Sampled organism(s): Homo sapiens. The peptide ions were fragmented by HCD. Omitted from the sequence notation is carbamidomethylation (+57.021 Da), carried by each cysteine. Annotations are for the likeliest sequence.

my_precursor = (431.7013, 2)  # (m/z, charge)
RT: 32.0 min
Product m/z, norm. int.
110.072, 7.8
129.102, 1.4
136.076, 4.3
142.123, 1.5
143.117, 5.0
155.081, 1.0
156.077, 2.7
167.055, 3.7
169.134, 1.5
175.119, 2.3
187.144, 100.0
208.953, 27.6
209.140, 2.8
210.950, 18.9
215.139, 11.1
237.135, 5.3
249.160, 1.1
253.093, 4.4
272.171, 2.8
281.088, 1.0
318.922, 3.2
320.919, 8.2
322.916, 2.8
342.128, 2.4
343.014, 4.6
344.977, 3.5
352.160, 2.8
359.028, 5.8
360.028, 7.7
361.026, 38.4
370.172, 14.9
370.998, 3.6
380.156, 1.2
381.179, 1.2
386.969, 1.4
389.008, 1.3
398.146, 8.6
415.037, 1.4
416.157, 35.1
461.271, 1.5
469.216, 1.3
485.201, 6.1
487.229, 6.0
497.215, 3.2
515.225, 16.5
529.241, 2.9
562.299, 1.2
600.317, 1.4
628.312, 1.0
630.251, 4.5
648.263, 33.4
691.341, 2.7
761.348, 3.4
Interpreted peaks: 370.172 -> y3+ | 485.201 -> y4+ | 648.263 -> y5+ | 761.348 -> y6+ | 381.179 -> y6++ | 215.139 -> b2+ | 352.160 -> y3-H2O+ | 630.251 -> y5-H2O+ | 187.144 -> a2+ | 209.140 -> internal HV-CO | 237.135 -> internal HV | 253.093 -> internal DH | 416.157 -> internal YDH | 515.225 -> internal YDHV | 529.241 -> internal LYDH | 110.072 -> imm H | 136.076 -> imm Y
Putative peptide: TLYDHVD
Estimated confidence: fairly confident, 95%
Modified residues: none
Elemental formula: C38H55N9O14
Calculated monoisotopic mass: 861.3868 Da
Error: +1.4 ppm
Organism: Homo sapiens
Neutral mass: 861.388 Da
Order taken from the database: H5-D7